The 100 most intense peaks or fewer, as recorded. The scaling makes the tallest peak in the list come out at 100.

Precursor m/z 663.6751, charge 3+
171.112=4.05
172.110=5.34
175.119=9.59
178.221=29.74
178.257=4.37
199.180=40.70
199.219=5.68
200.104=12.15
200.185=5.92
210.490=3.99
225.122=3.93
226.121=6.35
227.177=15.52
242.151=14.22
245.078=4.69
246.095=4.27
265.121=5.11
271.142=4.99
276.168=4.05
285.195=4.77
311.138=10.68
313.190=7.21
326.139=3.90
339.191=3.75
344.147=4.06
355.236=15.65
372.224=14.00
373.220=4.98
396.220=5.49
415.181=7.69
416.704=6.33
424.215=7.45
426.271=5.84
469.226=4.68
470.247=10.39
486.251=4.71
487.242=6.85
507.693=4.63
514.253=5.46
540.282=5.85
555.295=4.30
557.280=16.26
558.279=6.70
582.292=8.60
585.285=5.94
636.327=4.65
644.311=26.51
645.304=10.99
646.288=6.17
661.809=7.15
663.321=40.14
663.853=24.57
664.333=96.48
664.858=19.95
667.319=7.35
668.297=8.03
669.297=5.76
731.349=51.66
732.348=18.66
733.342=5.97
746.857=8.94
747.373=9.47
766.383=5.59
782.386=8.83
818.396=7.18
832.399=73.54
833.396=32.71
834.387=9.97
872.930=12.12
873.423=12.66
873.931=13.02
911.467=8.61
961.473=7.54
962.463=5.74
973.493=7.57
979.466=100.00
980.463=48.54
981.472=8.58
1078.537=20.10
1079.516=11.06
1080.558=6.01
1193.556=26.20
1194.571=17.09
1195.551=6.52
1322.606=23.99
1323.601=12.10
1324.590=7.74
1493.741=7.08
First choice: LLQAAGLEDVFTSSSGHTR (high)
Mods: none | Elemental formula: C85H137N25O30 | Precursor error: +3.6 ppm | Matched intensity: 57% | Backbone bonds with an ion: 15 of 18 | From protein: Uncharacterized protein (I4F81_001417, A0ACC3BLX3) | Measured neutral mass: 1988.003 Da | Residues the ladder does not order: G6-L7, G16-H17
What each peak is: y1+ +R 175.119; y2+ +T 276.168; y4+ +GH 470.247; y5+ +S 557.280; y6+ +S 644.311; y7+ +S 731.349; y8+ +T 832.399; y8++ 416.704; y9+ +F 979.466; y10+ +V 1078.537; y11+ +D 1193.556; y12+ +E 1322.606; y12++ 661.809; y14++ +GL 746.857; y15++ +A 782.386; b2+ +LL 227.177; b3+ +Q 355.236; b4+ +A 426.271; b9+ 911.467; y17-H2O++ 872.930; a2+ 199.180; int. GL 171.112; int. QA-CO 172.110; int. QA 200.104; int. LQ 242.151; int. ED 245.078; int. QAA 271.142; int. LQA 313.190; int. EDV-H2O 326.139; int. EDV 344.147; int. GLED 415.181; a2+ isotope 200.185; y5+ isotope 558.279; y7+ isotope 732.348; y8+ isotope 833.396; y9+ isotope 980.463; y9+ 2nd isotope 981.472; y12+ isotope 1323.601

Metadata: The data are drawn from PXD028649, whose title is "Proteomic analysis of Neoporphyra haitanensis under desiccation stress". The biological source of the sample is Pyropia haitanensis. The sample: material: thalli; treatment: hydrated (control). The proteins had been digested by trypsin. MS2 spectra: HCD, acquired on Orbitrap Fusion Lumos.